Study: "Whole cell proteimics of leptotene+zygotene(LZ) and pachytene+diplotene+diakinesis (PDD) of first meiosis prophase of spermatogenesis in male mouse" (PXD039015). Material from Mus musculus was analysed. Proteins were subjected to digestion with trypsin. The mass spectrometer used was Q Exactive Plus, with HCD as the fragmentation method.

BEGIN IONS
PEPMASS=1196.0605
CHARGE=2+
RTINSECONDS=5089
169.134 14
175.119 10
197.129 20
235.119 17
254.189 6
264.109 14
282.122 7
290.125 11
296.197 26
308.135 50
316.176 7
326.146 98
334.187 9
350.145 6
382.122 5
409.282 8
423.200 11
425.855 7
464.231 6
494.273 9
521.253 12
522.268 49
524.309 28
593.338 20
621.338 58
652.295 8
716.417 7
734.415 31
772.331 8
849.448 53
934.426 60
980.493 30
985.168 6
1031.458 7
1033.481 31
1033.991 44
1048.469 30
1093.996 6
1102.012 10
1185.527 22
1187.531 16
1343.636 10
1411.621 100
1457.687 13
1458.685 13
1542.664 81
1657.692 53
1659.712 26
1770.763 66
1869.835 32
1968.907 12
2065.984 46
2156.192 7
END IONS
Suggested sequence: TSHPVVIDMPEHNPGQMGGTMR (secure)
Modifications: none | Calculated mass: 2390.0930 Da | Error: +5.6 ppm | Matched intensity: 91% | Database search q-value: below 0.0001 | Observed mass: 2390.106 Da | Stretches of unproven order: T1-S2, P10-E11, P14-Q16, G19-M21
Fragment assignments: int. PV-CO = 169.134; y1 = 175.119; int. PV = 197.129; int. HP = 235.119; int. PVV = 296.197; b3-H2O = 308.135; b3 = 326.146; int. HPV = 334.187; int. PVVI = 409.282; b4 = 423.200; y4 = 464.231; a5 = 494.273; y5 = 521.253; b5 = 522.268; int. PVVID = 524.309; a6 = 593.338; b6 = 621.338; y6 = 652.295; b7-H2O = 716.417; b7 = 734.415; b8 = 849.448; y9 = 934.426; b9 = 980.493; y19^2+ = 1033.481; y19^2+ M+1 = 1033.991; y10 = 1048.469; y20^2+ = 1102.012; y11 = 1185.527; prec-NH3^2+ = 1187.531; b12 = 1343.636; y13 = 1411.621; b13 = 1457.687; b13 M+1 = 1458.685; y14 = 1542.664; y15 = 1657.692; y16 = 1770.763; y17 = 1869.835; y18 = 1968.907; y19 = 2065.984